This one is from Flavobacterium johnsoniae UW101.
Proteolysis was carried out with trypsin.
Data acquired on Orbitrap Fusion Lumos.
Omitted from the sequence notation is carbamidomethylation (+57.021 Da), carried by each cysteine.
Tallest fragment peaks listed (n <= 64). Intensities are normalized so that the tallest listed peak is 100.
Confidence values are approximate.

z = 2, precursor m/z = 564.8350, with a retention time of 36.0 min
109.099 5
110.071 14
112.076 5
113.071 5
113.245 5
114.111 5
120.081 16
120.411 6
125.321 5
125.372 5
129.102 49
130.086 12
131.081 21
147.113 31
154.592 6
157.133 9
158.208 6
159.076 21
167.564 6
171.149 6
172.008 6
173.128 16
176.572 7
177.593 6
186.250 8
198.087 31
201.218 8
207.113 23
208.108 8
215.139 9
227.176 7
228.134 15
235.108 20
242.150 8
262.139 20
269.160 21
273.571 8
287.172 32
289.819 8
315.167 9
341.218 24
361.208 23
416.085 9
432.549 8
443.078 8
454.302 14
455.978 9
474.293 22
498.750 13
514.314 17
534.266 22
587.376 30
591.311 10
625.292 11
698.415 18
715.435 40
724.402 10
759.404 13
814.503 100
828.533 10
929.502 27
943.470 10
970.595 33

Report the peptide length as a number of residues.
Peptide length = 11 residues.

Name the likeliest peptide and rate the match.
GTGVVQLLVDK [99%]

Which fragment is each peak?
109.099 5 n/a
110.071 14 n/a
112.076 5 n/a
113.071 5 n/a
113.245 5 n/a
114.111 5 n/a
120.081 16 n/a
120.411 6 n/a
125.321 5 n/a
125.372 5 n/a
129.102 49 y_1-18
130.086 12 y_1-17
131.081 21 a_2
147.113 31 y_1
154.592 6 n/a
157.133 9 n/a
158.208 6 n/a
159.076 21 b_2
167.564 6 n/a
171.149 6 n/a
172.008 6 n/a
173.128 16 n/a
176.572 7 n/a
177.593 6 n/a
186.250 8 n/a
198.087 31 b_3-18
201.218 8 n/a
207.113 23 n/a
208.108 8 n/a
215.139 9 n/a
227.176 7 int(LL)
228.134 15 int(VQ)
235.108 20 n/a
242.150 8 int(QL)
262.139 20 y_2
269.160 21 n/a
273.571 8 n/a
287.172 32 a_4
289.819 8 n/a
315.167 9 b_4
341.218 24 int(VQL)
361.208 23 y_3
416.085 9 n/a
432.549 8 n/a
443.078 8 n/a
454.302 14 int(VQLL)
455.978 9 n/a
474.293 22 y_4
498.750 13 n/a
514.314 17 n/a
534.266 22 n/a
587.376 30 y_5
591.311 10 n/a
625.292 11 n/a
698.415 18 y_6-17
715.435 40 y_6
724.402 10 n/a
759.404 13 n/a
814.503 100 y_7
828.533 10 n/a
929.502 27 n/a
943.470 10 n/a
970.595 33 y_9

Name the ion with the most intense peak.
It is y_7 at m/z 814.503: the last 7 residues (VQLLVDK), charge 1+.

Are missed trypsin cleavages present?
None.

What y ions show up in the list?
y1, y2, y3, y4, y5, y6, y7 and y9.

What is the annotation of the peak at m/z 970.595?
The identity of the m/z 970.595 peak is y_9: the last 9 residues (GVVQLLVDK), charge 1+.